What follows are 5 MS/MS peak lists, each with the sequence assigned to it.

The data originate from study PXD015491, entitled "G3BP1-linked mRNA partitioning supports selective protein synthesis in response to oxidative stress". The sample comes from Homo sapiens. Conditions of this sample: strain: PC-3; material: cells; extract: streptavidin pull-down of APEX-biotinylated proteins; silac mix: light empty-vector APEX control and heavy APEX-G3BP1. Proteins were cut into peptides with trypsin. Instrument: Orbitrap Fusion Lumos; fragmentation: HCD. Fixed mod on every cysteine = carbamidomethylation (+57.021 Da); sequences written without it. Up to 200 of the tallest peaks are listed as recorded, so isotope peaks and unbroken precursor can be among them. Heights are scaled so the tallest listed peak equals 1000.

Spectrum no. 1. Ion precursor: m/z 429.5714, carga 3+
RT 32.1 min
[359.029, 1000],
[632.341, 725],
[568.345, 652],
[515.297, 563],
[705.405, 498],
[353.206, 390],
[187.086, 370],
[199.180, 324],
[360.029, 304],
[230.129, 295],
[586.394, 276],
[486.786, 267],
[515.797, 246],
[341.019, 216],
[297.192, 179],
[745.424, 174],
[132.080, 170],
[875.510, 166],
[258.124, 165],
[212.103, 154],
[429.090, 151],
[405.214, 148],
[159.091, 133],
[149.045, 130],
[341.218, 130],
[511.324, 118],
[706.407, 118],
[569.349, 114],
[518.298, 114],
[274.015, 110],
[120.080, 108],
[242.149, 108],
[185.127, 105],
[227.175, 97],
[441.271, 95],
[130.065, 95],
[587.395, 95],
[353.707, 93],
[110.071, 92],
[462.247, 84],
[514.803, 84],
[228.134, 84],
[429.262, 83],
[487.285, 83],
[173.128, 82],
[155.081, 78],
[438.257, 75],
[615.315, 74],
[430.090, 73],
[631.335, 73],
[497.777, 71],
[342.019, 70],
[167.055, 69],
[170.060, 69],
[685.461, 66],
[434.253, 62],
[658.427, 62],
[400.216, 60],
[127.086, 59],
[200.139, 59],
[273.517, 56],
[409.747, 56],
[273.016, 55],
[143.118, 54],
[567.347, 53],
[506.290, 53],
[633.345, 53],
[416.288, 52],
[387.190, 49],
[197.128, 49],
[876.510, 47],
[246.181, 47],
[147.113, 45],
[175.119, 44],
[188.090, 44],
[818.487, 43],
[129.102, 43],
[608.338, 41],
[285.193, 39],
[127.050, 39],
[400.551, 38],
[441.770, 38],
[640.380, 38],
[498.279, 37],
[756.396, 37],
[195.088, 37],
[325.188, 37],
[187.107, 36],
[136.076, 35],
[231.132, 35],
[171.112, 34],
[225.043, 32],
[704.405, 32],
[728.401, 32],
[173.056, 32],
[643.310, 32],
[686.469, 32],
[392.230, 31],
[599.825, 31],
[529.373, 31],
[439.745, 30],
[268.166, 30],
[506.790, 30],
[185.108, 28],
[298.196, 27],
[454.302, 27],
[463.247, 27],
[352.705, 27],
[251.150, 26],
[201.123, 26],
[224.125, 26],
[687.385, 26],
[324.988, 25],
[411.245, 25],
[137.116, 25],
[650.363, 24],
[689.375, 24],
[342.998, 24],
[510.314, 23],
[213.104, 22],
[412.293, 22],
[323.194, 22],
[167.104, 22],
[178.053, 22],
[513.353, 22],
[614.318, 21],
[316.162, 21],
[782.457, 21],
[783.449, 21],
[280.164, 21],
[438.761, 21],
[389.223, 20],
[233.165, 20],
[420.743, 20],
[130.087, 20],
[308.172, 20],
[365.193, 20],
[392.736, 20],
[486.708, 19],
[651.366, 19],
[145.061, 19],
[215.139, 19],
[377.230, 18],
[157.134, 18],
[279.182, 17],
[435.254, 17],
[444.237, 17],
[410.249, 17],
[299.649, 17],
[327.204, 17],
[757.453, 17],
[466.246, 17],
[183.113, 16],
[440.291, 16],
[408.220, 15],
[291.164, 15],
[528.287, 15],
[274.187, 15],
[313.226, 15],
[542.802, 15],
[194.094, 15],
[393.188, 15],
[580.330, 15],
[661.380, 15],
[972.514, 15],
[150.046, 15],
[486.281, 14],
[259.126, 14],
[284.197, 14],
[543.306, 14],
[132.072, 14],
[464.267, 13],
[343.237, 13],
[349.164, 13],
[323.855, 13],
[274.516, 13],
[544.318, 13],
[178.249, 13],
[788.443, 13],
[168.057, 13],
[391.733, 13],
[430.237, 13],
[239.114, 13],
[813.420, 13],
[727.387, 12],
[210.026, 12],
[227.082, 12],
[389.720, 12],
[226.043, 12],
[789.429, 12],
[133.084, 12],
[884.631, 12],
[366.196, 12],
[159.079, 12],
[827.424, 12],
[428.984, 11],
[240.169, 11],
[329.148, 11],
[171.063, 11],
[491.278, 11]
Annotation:
m/z 185.127: y(1)
m/z 242.149: y(2)
m/z 341.218: y(3)
m/z 171.112: y(3)^2+
m/z 454.302: y(4)
m/z 511.324: y(5)
m/z 568.345: y(6)
m/z 705.405: y(7)
m/z 353.206: y(7)^2+
m/z 818.487: y(8)
m/z 409.747: y(8)^2+
m/z 875.510: y(9)
m/z 438.257: y(9)^2+
m/z 486.786: y(10)^2+
m/z 515.297: y(11)^2+
m/z 608.338: y(12)^2+
m/z 258.124: b(2)
m/z 599.825: y(12)-NH3^2+
m/z 230.129: a(2)
m/z 212.103: internal GPG
m/z 228.134: internal GGI
m/z 268.166: internal PGL
m/z 308.172: internal GLH
m/z 325.188: internal GPGL
m/z 327.204: internal GGIV
m/z 365.193: internal GLHG
m/z 462.247: internal PGLHG
m/z 110.071: H immonium
m/z 159.091: W immonium
m/z 213.104: internal GPG M+1
m/z 231.132: a(2) M+1
m/z 259.126: b(2) M+1
m/z 353.707: y(7)^2+ M+1
m/z 410.249: y(8)^2+ M+1
m/z 438.761: y(9)^2+ M+1
m/z 463.247: internal PGLHG M+1
m/z 487.285: y(10)^2+ M+1
m/z 515.797: y(11)^2+ M+1
m/z 569.349: y(6) M+1
m/z 706.407: y(7) M+1
m/z 876.510: y(9) M+1
Candidate sequences:
#1 AWGPGLHGGIVGR[+10.0083] (99%)
Elemental formula: C52[13C]6H89N15[15N]4O14
Share of listed intensity explained: 37%
Measured neutral mass: 1285.692 Da

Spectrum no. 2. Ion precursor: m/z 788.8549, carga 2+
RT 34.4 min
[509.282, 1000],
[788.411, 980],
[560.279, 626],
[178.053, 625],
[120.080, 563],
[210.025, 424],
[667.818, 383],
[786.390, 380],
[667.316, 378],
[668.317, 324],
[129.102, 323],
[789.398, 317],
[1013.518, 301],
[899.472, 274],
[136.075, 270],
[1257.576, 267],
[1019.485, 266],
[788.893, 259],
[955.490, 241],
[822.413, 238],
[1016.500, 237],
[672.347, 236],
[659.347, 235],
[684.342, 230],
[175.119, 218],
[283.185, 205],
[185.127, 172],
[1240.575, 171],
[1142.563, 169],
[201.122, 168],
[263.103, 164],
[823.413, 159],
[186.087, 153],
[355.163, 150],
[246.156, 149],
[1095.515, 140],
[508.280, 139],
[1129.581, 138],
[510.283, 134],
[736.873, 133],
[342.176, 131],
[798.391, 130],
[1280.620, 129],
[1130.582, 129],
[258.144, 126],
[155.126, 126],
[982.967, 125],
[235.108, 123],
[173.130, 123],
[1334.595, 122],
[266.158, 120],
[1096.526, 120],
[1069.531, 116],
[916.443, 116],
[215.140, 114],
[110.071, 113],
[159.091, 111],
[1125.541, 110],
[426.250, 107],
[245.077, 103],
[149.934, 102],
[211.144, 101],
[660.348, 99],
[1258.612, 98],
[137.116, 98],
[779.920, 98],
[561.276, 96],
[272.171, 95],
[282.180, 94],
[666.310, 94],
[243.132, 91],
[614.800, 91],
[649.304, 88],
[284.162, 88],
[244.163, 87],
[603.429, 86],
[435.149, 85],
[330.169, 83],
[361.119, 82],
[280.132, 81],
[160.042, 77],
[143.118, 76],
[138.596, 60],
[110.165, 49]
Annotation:
m/z 155.126: y(1)
m/z 283.185: y(2)
m/z 509.282: y(4)
m/z 672.347: y(5)
m/z 786.390: y(6)
m/z 899.472: y(7)
m/z 1013.518: y(8)
m/z 1142.563: y(9)
m/z 1257.576: y(10)
m/z 435.149: b(4)
m/z 137.116: y(1)-H2O
m/z 266.158: y(2)-NH3
m/z 1125.541: y(9)-NH3
m/z 1240.575: y(10)-NH3
m/z 342.176: internal NLN
m/z 355.163: internal PEQ
m/z 120.080: F immonium
m/z 136.075: Y immonium
m/z 510.283: y(4) M+1
Candidate sequences:
#1 GDFDENLNYPEQK[+8.0142] (99%)
Elemental formula: C62[13C]6H97N15[15N]2O26
Share of listed intensity explained: 29%
Measured neutral mass: 1575.695 Da

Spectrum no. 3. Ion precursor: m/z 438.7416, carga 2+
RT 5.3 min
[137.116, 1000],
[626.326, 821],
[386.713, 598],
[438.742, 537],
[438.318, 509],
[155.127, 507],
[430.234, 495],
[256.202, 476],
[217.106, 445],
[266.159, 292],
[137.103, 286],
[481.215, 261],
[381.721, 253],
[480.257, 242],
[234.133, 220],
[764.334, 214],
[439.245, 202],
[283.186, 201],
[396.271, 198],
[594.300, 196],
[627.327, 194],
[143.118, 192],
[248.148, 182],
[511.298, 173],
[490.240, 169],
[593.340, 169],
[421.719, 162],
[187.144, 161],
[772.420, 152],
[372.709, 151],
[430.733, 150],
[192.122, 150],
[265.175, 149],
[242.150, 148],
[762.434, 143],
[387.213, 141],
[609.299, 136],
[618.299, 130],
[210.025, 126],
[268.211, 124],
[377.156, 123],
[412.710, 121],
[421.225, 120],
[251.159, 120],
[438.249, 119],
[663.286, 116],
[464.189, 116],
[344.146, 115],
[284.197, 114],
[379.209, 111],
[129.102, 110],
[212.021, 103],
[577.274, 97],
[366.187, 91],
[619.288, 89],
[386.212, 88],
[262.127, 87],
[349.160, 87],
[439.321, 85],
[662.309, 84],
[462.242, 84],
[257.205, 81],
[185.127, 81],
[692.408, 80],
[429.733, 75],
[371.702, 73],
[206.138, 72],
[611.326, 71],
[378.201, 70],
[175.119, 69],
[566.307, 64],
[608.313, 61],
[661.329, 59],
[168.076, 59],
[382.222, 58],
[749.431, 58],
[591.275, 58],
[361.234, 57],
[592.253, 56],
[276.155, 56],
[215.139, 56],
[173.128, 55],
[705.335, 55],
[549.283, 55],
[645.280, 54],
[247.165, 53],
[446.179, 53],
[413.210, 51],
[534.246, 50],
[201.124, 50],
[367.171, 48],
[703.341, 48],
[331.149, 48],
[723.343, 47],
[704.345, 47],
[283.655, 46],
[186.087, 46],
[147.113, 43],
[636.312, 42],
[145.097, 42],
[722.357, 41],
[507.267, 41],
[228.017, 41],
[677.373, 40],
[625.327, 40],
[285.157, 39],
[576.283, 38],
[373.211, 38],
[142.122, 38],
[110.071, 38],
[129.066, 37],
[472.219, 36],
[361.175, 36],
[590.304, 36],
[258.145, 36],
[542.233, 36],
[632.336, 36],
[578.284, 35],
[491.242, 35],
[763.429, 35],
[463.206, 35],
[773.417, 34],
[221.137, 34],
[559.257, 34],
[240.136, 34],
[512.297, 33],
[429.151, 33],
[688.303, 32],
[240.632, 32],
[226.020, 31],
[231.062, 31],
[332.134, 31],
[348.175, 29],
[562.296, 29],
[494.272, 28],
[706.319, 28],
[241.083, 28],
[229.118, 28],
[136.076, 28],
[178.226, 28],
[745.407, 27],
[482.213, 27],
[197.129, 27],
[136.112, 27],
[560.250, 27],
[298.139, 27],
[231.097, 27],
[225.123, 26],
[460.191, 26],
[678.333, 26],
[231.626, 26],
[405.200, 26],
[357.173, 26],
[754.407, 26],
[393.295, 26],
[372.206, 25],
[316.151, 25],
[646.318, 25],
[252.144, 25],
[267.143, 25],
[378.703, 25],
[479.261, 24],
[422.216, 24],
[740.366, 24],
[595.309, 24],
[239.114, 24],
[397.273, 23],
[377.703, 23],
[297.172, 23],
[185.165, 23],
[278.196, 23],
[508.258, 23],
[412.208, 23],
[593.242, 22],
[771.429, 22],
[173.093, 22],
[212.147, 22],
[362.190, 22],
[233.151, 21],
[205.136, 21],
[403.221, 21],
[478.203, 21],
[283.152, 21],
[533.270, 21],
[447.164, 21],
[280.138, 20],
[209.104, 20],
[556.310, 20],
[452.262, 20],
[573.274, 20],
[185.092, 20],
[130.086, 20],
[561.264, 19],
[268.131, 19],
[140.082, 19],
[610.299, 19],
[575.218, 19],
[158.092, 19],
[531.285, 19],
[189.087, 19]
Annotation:
m/z 155.127: y(1)
m/z 283.186: y(2)
m/z 611.326: y(5)
m/z 740.366: y(6)
m/z 266.159: b(2)
m/z 594.300: b(5)
m/z 722.357: b(6)
m/z 137.116: y(1)-H2O
m/z 265.175: y(2)-H2O
m/z 723.343: y(6)-NH3
m/z 248.148: b(2)-H2O
m/z 576.283: b(5)-H2O
m/z 577.274: b(5)-NH3
m/z 705.335: b(6)-NH3
m/z 566.307: a(5)
m/z 429.733: precursor-H2O^2+
m/z 430.234: precursor-NH3^2+
m/z 438.742: precursor^2+
m/z 430.733: precursor-NH3^2+ M+1
m/z 439.245: precursor^2+ M+1
Candidate sequences:
#1 K[+8.0142]EAEQQK[+8.0142] (90%)
Elemental formula: C23[13C]12H61N7[15N]4O14
Share of listed intensity explained: 24%
Measured neutral mass: 875.469 Da

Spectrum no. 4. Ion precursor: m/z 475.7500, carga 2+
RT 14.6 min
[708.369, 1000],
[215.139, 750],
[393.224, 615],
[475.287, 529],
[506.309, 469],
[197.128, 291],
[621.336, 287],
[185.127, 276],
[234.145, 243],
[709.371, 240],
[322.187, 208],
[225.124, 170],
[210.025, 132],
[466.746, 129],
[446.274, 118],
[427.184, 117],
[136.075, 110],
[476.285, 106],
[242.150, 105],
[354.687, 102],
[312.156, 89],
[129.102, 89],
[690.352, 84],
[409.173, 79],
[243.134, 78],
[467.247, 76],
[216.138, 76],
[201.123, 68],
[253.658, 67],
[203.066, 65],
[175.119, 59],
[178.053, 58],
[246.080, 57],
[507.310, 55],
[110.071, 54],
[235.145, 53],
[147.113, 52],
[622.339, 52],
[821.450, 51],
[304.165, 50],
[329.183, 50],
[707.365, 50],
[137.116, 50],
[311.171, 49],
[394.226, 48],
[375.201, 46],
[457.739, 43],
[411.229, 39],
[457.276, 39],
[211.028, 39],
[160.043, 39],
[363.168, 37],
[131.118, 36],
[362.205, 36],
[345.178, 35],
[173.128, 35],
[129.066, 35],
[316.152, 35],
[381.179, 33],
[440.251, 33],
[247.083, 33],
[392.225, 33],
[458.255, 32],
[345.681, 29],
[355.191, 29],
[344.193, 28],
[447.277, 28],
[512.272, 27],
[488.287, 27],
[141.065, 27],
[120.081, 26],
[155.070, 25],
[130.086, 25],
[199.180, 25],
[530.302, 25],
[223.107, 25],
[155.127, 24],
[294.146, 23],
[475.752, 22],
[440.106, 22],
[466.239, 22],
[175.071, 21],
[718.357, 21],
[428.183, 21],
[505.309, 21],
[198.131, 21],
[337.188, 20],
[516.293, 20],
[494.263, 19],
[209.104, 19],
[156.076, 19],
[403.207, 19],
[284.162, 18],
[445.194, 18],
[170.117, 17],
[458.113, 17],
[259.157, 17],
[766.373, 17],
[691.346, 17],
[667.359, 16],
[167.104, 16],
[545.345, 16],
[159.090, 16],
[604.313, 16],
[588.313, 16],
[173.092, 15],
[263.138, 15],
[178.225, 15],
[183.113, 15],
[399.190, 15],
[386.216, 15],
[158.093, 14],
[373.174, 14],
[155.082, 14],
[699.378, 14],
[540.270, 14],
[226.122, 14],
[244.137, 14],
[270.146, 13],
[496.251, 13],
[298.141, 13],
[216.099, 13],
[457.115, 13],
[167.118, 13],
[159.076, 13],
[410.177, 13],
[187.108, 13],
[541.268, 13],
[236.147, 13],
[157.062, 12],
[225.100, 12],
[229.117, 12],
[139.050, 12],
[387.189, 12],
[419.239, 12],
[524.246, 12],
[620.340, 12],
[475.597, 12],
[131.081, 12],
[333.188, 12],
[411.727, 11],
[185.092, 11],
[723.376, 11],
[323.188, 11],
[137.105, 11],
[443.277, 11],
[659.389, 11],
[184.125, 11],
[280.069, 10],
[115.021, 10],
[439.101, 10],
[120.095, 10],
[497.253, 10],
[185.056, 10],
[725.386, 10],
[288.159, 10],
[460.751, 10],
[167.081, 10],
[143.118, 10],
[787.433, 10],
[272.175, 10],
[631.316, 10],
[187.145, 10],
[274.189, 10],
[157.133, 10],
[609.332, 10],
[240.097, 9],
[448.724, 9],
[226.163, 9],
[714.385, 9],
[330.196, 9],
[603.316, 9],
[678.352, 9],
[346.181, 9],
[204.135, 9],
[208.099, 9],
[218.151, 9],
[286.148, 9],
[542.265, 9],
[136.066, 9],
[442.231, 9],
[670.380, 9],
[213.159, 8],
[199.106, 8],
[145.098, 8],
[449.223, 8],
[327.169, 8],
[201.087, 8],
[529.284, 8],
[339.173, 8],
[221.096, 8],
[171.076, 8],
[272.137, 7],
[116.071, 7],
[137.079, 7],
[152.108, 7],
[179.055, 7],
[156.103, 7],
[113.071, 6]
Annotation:
m/z 185.127: y(1)
m/z 322.187: y(2)
m/z 393.224: y(3)
m/z 506.309: y(4)
m/z 253.658: y(4)^2+
m/z 621.336: y(5)
m/z 311.171: y(5)^2+
m/z 708.369: y(6)
m/z 354.687: y(6)^2+
m/z 821.450: y(7)
m/z 411.229: y(7)^2+
m/z 243.134: b(2)
m/z 445.194: b(4)
m/z 766.373: b(7)
m/z 167.118: y(1)-H2O
m/z 604.313: y(5)-NH3
m/z 690.352: y(6)-H2O
m/z 691.346: y(6)-NH3
m/z 225.124: b(2)-H2O
m/z 312.156: b(3)-H2O
m/z 427.184: b(4)-H2O
m/z 540.270: b(5)-H2O
m/z 215.139: a(2)
m/z 466.746: precursor-H2O^2+
m/z 475.752: precursor^2+
m/z 173.128: internal LS-CO
m/z 175.071: internal SD-CO
m/z 183.113: internal LS-H2O
m/z 185.056: internal SD-H2O
m/z 201.123: internal LS
m/z 203.066: internal SD
m/z 209.104: internal AH
m/z 229.117: internal DI
m/z 298.141: internal LSD-H2O
m/z 316.152: internal LSD
m/z 387.189: internal SDIA
m/z 110.071: H immonium
m/z 244.137: b(2) M+1
m/z 323.188: y(2) M+1
m/z 355.191: y(6)^2+ M+1
m/z 394.226: y(3) M+1
m/z 411.727: y(7)^2+ M+1
m/z 428.183: b(4)-H2O M+1
m/z 467.247: precursor-H2O^2+ M+1
m/z 507.310: y(4) M+1
m/z 622.339: y(5) M+1
m/z 709.371: y(6) M+1
Candidate sequences:
#1 ELSDIAHR[+10.0083] (99%)
Elemental formula: C33[13C]6H65N9[15N]4O14
Share of listed intensity explained: 55%
Measured neutral mass: 949.485 Da

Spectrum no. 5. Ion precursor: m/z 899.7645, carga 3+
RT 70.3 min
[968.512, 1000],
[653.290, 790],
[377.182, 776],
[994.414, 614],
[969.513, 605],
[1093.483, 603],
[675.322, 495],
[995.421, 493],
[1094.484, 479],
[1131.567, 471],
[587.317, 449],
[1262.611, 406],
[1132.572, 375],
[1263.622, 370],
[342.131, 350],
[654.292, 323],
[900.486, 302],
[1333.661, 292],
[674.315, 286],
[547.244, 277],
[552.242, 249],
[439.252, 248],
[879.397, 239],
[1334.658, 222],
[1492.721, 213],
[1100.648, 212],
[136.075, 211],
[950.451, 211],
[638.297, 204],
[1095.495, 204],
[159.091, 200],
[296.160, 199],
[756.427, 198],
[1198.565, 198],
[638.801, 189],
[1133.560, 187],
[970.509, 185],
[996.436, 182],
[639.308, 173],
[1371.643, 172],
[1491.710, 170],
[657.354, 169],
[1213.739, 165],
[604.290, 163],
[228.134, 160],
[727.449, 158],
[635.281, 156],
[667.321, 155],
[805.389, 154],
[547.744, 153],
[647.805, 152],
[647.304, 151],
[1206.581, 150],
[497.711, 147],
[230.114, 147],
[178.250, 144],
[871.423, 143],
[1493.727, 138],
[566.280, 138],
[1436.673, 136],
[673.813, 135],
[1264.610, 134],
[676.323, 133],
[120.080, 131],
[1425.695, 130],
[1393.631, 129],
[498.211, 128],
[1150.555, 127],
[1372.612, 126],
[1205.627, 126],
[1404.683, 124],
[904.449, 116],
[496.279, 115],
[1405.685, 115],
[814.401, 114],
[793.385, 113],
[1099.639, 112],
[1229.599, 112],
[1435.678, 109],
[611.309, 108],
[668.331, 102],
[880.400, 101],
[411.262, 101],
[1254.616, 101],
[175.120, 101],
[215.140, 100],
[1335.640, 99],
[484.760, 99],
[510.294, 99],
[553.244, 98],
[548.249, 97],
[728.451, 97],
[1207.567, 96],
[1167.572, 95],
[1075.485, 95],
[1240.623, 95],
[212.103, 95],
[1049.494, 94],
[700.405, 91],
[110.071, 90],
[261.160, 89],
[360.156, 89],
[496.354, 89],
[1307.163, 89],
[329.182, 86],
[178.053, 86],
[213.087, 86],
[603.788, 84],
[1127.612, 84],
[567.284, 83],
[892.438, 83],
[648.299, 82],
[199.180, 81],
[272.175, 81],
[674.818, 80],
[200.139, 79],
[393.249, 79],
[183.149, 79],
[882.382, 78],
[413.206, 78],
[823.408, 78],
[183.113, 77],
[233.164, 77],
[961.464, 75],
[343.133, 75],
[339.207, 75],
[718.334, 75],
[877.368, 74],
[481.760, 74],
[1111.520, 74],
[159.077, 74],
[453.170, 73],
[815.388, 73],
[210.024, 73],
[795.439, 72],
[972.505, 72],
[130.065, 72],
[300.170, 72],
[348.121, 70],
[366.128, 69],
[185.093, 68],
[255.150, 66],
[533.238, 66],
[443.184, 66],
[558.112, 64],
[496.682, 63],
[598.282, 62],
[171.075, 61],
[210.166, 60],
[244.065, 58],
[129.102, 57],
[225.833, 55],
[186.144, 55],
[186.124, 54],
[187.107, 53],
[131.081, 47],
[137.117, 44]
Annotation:
m/z 439.252: y(3)
m/z 510.294: y(4)
m/z 657.354: y(5)
m/z 329.182: y(5)^2+
m/z 756.427: y(6)
m/z 968.512: y(8)
m/z 484.760: y(8)^2+
m/z 1131.567: y(9)
m/z 566.280: y(9)^2+
m/z 1262.611: y(10)
m/z 1333.661: y(11)
m/z 667.321: y(11)^2+
m/z 1404.683: y(12)
m/z 1491.710: y(13)
m/z 453.170: b(4)
m/z 552.242: b(5)
m/z 653.290: b(6)
m/z 879.397: b(8)
m/z 994.414: b(9)
m/z 497.711: b(9)^2+
m/z 1093.483: b(10)
m/z 547.244: b(10)^2+
m/z 1206.581: b(11)
m/z 603.788: b(11)^2+
m/z 647.304: b(12)^2+
m/z 1435.678: b(14)
m/z 718.334: b(14)^2+
m/z 1198.565: b(22)^2+
m/z 137.117: y(1)-H2O
m/z 635.281: b(6)-H2O
m/z 1075.485: b(10)-H2O
m/z 638.297: b(12)-H2O^2+
m/z 673.813: b(13)-H2O^2+
m/z 131.081: internal SA-CO
m/z 159.077: internal SA
m/z 185.093: internal PD-CO
m/z 212.103: internal SAA-H2O
m/z 213.087: internal PD
m/z 230.114: internal SAA
m/z 342.131: internal PED
m/z 110.071: H immonium
m/z 120.080: F immonium
m/z 136.075: Y immonium
m/z 343.133: internal PED M+1
m/z 498.211: b(9)^2+ M+1
m/z 547.744: b(10)^2+ M+1
m/z 548.249: b(10)^2+ M+2
m/z 553.244: b(5) M+1
m/z 638.801: b(12)-H2O^2+ M+1
m/z 639.308: b(12)-H2O^2+ M+2
m/z 647.805: b(12)^2+ M+1
m/z 654.292: b(6) M+1
m/z 880.400: b(8) M+1
m/z 969.513: y(8) M+1
m/z 970.509: y(8) M+2
m/z 995.421: b(9) M+1
m/z 1094.484: b(10) M+1
m/z 1095.495: b(10) M+2
m/z 1132.572: y(9) M+1
m/z 1263.622: y(10) M+1
m/z 1334.658: y(11) M+1
m/z 1405.685: y(12) M+1
m/z 1436.673: b(14) M+1
m/z 1492.721: y(13) M+1
m/z 1493.727: y(13) M+2
Candidate sequences:
#1 HGEEVTPEDVLSAAMYPDVFAHFK[+8.0142] (99%)
Elemental formula: C116[13C]6H177N27[15N]2O38S
Share of listed intensity explained: 57%
Measured neutral mass: 2696.272 Da